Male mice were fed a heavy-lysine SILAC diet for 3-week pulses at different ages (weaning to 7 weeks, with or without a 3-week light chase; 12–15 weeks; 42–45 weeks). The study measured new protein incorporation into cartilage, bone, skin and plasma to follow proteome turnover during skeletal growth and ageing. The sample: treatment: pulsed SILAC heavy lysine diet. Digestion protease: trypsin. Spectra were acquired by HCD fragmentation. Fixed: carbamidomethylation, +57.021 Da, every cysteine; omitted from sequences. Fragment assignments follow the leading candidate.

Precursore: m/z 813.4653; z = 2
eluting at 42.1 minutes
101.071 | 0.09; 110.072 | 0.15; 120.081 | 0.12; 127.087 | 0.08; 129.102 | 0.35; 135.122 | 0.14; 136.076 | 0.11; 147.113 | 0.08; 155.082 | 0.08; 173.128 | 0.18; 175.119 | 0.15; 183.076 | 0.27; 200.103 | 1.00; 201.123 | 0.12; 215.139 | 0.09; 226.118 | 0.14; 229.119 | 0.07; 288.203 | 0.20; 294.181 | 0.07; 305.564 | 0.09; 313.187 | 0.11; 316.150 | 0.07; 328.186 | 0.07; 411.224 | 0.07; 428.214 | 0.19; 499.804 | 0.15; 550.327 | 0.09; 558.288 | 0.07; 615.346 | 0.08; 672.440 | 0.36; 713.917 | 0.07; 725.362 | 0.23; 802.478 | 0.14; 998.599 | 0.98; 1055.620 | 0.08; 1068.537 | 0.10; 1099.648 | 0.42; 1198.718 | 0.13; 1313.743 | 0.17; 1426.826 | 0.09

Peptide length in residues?
15 amino acid residues.

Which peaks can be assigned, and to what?
101.071 = Imm-Q, 173.128 = internal VT-CO, 175.119 = y1, 183.076 = b2-NH3, 200.103 = b2, 201.123 = internal VT, 229.119 = internal ID, 288.203 = y2, 313.187 = b3, 316.150 = internal DVT, 328.186 = internal IDV, 428.214 = b4, 499.804 = y9(2+), 550.327 = y10(2+), 713.917 = y13(2+), 802.478 = y7, 998.599 = y9, 1099.648 = y10, 1198.718 = y11, 1313.743 = y12, 1426.826 = y13

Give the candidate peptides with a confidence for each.
1. AQIDVTPVGSKLEIR | confident

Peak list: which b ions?
b2, b3 and b4.

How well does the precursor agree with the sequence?
A theoretical m/z of 813.4647 puts the error at +0.8 ppm.

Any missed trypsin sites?
1 in total, after K11.